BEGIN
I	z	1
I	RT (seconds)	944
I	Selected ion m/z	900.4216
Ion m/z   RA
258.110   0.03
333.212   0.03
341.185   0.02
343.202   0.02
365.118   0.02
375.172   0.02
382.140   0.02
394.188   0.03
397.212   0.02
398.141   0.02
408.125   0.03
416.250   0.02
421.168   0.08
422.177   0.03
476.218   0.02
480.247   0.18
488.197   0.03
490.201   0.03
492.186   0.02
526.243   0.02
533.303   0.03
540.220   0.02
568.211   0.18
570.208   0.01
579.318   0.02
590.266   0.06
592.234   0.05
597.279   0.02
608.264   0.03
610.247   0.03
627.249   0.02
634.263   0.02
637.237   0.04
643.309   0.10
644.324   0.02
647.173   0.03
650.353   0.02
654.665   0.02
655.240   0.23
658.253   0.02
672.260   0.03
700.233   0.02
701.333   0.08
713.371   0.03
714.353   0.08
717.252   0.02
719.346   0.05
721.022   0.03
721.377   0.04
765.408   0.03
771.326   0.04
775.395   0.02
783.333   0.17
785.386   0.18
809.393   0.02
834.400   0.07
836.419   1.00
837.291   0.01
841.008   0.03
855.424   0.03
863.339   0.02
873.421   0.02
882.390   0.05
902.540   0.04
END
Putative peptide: DAAYM(+15.99)SKV
Chance of being right: 99%
Modified residues: oxidation on M5 | Elemental formula: C38H61N9O14S | Monoisotopic mass: 899.4059 Da | Share of listed intensity explained: 68% | Backbone bonds with an ion: 7 of 7 | Precursor neutral mass: 899.414 Da | Order not fixed by the main ion series: none
Interpreted peaks:
258.110 → b(3)
333.212 → y(3)
382.140 → int. AYM(+15.99)
398.141 → int. YM(+15.99)S
416.250 → y(4)-64
421.168 → b(4)
422.177 → b(4) M+1
480.247 → y(4)
540.220 → a(5)
568.211 → b(5)
579.318 → y(5)-64
627.249 → a(6)
637.237 → b(6)-18
643.309 → y(5)
650.353 → y(6)-64
655.240 → b(6)
714.353 → y(6)
721.377 → y(7)-64
783.333 → b(7)
785.386 → y(7)
836.419 → parent-64
882.390 → parent-18

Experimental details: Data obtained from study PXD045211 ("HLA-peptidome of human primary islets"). The origin of the sample is Homo sapiens. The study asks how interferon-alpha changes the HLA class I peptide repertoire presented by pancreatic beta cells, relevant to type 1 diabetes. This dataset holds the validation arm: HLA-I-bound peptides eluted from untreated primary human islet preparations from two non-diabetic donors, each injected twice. The sample: material: pancreatic islets; clinical group: non-diabetic donor; treatment: none (untreated); extract: HLA class I-bound peptides (W6/32 immunoprecipitation). The peptides were measured without protease digestion. Recorded on timsTOF SCP.